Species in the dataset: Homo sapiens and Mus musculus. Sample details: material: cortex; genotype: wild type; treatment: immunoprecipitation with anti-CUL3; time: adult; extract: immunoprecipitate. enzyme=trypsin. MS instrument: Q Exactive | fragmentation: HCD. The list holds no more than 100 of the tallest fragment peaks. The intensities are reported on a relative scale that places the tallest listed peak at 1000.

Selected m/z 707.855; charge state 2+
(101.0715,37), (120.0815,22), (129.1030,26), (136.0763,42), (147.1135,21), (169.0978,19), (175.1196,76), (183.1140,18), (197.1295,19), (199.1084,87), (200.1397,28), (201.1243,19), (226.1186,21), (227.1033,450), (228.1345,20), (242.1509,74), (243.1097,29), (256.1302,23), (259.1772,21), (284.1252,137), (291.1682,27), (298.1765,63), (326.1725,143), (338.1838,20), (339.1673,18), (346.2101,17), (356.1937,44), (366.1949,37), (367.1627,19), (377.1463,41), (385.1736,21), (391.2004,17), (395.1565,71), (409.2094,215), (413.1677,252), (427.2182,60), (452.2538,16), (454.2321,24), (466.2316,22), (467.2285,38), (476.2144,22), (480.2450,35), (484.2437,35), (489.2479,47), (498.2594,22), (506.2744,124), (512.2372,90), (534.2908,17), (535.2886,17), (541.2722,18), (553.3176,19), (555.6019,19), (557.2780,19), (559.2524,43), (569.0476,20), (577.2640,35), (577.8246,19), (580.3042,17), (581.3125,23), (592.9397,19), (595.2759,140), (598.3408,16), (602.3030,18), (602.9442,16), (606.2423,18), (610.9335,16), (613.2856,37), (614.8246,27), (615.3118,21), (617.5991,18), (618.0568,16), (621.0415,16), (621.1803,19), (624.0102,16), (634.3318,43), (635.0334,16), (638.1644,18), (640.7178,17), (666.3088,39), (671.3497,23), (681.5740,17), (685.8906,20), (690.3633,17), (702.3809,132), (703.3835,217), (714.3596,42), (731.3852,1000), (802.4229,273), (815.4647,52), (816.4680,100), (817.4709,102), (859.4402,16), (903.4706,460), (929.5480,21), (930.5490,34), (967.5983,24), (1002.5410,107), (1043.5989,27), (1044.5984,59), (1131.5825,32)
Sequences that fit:
1) (+27.99)-SAPEVTAPGAPAYR	0.85
2) S(+27.99)APEVTAPGAPAYR	0.05
Same sequence; the site is what is uncertain.
Modified residues: formylation on the N-terminus
Monoisotopic mass: 1413.6888 Da
Measured neutral mass: 1413.695 Da
Order not fixed by the main ion series: S1-A2, G9-A10, P11-A12
Peak assignments (top candidate):
175.1196  y1
338.1838  y2
506.2744  y4
634.3318  y6
731.3852  y7
366.1949  y7++
802.4229  y8
903.4706  y9
1002.5410  y10
1131.5825  y11
614.8246  y12++
284.1252  b3
413.1677  b4
512.2372  b5
613.2856  b6
489.2479  y4-NH3
714.3596  y7-NH3
395.1565  b4-H2O
595.2759  b6-H2O
666.3088  b7-H2O
256.1302  a3
385.1736  a4
484.2437  a5
169.0978  internal AP
183.1140  internal VT-H2O
199.1084  internal PE-CO
201.1243  internal VT
226.1186  internal APG
227.1033  internal PE
326.1725  internal PEV
427.2182  internal PEVT
498.2594  internal PEVTA
557.2780  internal PGAPAY
136.0763  imm(Y)